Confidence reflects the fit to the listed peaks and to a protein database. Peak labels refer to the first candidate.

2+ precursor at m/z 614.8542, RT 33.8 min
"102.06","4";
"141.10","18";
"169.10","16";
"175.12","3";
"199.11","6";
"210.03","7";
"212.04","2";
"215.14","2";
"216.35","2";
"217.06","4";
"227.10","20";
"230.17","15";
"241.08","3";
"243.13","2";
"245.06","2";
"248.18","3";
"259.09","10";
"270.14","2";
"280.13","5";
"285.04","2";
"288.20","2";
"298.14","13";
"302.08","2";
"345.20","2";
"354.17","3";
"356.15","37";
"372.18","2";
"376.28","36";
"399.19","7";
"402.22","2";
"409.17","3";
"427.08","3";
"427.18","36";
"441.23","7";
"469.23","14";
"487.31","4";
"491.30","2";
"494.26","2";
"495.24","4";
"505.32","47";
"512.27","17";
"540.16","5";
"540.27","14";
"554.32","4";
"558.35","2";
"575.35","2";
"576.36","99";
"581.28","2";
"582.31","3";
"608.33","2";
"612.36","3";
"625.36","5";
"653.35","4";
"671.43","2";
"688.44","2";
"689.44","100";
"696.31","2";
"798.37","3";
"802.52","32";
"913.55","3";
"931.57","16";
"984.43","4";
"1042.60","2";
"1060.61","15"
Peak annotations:
imm E: 102.06
a2: 141.10
b2: 169.10
internal PE-CO: 199.11
internal EI-CO: 215.14
internal PE: 227.10
intact tag: 230.17
internal EE-H2O: 241.08
internal EI: 243.13
internal EE: 259.09
a3: 270.14
b3-H2O: 280.13
b3: 298.14
internal EEI-H2O: 354.17
internal PEE: 356.15
internal EEI: 372.18
y1: 376.28
a4: 399.19
b4-H2O: 409.17
b4: 427.18
internal PEEI: 469.23
y2-H2O: 487.31
y2: 505.32
a5: 512.27
b5: 540.27
y3-H2O: 558.35
y3: 576.36
internal PEEIL: 582.31
a6: 625.36
b6: 653.35
y4-H2O: 671.43
y4: 689.44
y5: 802.52
y6-H2O: 913.55
y6: 931.57
y7-H2O: 1042.60
y7: 1060.61
Suggested sequence: APEEILAEK[+229.1629], 99%
Modifications: a TMT 6/10/11-plex tag on K9
Chemical formula: C52[13C]4H94N11[15N]O18
Calculated monoisotopic mass: 1227.6914 Da
Bonds covered: 7 of 8
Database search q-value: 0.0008
Neutral mass: 1227.694 Da

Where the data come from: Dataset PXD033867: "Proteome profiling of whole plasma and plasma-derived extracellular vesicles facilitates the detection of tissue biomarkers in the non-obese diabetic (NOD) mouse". Biological source: Mus musculus. Plasma from pre-diabetic NOD mice (a type 1 diabetes model) was profiled as whole depleted plasma and as plasma-derived extracellular vesicle fractions. The aim was to test whether parallel analysis increases proteome depth and helps find tissue-enriched proteins. Recorded for this sample: strain: NOD; fraction: HiRIEF fraction 02. Proteolytic enzyme: trypsin. Fragmentation was carried out by HCD, with Q Exactive HF as the instrument.